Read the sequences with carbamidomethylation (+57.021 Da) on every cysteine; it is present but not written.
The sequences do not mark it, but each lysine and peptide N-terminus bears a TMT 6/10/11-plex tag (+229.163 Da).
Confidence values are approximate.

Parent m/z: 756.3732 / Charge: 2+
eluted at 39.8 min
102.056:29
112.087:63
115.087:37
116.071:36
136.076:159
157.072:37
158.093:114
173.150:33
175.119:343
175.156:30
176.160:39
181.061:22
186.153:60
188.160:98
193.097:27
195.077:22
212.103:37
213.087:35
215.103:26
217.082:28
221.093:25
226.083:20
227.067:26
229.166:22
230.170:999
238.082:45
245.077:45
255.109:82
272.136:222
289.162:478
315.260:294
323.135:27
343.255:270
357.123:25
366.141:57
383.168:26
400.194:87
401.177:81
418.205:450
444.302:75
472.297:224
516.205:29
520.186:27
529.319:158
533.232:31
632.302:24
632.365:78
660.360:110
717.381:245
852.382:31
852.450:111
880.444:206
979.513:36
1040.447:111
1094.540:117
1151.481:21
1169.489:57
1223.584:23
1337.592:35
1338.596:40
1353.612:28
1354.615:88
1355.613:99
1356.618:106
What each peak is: 175.119: y1 +R, 289.162: y2 +N, 418.205: y3 +E, 533.232: y4 +D, 632.302: y5 +V, 852.382: y7 +GY, 1040.447: y9 +GM, 1169.489: y10 +E, 343.255: b1 +I, 472.297: b2 +E, 529.319: b3 +G, 660.360: b4 +M, 717.381: b5 +G, 880.444: b6 +Y, 979.513: b7 +V, 1094.540: b8 +D, 1223.584: b9 +E, 158.093: y1-17, 272.136: y2-17, 400.194: y3-18, 401.177: y3-17, 516.205: y4-17, 1151.481: y10-18, 315.260: a1, 444.302: a2, 632.365: a4, 852.450: a6, 193.097: GY-28 internal, 215.103: VD internal, 217.082: DE-28 internal, 221.093: GY internal, 227.067: DE-18 internal, 245.077: DE internal, 102.056: immonium E, 112.087: immonium R-17, 136.076: immonium Y, 230.170: whole tag
Proposed sequence: IEGMGYVDENR, probability 99%
Modifications: only the fixed ones
Theoretical neutral mass: 1510.7289 Da
Mass error: +2.0 ppm
Matched intensity: 82%
Protein match: Microtubule-associated protein (Map4, A0A0G2JFH2)
Protein positions: 721-731
Observed mass: 1510.732 Da
Order taken from the database: none

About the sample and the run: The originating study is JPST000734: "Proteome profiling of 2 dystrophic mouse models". The sample was taken from Mus musculus. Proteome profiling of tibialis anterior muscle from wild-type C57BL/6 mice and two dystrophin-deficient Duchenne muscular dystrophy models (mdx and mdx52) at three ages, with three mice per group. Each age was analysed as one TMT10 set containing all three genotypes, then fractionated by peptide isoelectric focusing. The proteins underwent trypsin digestion. Setup: Q Exactive, HCD.